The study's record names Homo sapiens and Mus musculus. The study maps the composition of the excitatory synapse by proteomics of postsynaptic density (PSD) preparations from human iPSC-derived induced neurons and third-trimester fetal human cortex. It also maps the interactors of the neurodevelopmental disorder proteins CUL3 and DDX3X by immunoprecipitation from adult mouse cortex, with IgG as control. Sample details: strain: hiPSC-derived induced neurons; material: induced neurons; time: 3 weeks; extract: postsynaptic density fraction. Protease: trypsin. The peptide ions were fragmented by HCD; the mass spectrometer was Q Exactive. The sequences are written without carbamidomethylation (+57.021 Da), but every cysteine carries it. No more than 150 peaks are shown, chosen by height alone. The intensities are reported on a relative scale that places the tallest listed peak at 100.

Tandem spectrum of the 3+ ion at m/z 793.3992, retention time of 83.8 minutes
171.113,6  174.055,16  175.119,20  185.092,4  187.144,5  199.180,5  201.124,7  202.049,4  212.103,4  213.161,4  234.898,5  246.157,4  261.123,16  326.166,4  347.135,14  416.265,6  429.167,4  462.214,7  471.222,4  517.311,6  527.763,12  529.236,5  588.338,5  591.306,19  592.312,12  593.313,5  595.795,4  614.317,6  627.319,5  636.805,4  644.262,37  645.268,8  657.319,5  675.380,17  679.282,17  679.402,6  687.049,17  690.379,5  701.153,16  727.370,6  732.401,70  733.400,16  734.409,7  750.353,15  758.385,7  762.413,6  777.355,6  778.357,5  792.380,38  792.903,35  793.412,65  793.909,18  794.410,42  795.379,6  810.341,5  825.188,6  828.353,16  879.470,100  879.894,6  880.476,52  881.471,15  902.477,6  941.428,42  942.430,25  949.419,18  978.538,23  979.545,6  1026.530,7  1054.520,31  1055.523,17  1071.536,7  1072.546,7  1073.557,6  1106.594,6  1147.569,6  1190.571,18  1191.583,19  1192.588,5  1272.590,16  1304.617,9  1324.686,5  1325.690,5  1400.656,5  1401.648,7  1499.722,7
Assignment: NREEDPSLLW[Dioxidation]QVFGSATGLAR
Match confidence: probable
Mods: dioxidation on W10
Calculated monoisotopic mass: 2377.1662 Da
Precursor error: +4.0 ppm
Share of listed intensity explained: 56%
Source protein: Voltage-dependent calcium channel subunit alpha-2/delta-1 (CACNA2D1, P54289)
Position in protein: 196-216
Order not fixed by the main ion series: N1-E4, P6-S7, G18-L19
Fragment annotation:
mz,ion
879.47,y9
732.40,y8
880.48,y9 M+1
941.43,b8
644.26,b5
1054.52,b9
942.43,b8 M+1
978.54,y10
175.12,y1
1055.52,b9 M+1
675.38,y7
733.40,y8 M+1
1272.59,b10
828.35,b7
750.35,b12++
881.47,y9 M+2
347.14,internal-W[Dioxidation]Q
527.76,b9++
645.27,b5 M+1
462.21,b8-H2O++
1499.72,b12
734.41,y8 M+2
1401.65,b11 M+1
201.12,internal-SL
1026.53,a9
979.55,y10 M+1
416.27,y4
517.31,y5
171.11,internal-GL
1106.59,y11
1324.69,y12
1325.69,y12 M+1
1400.66,b11
810.34,b7-H2O
588.34,y6
529.24,b4
636.81,b10++
185.09,internal-PS
471.22,b8++
246.16,y2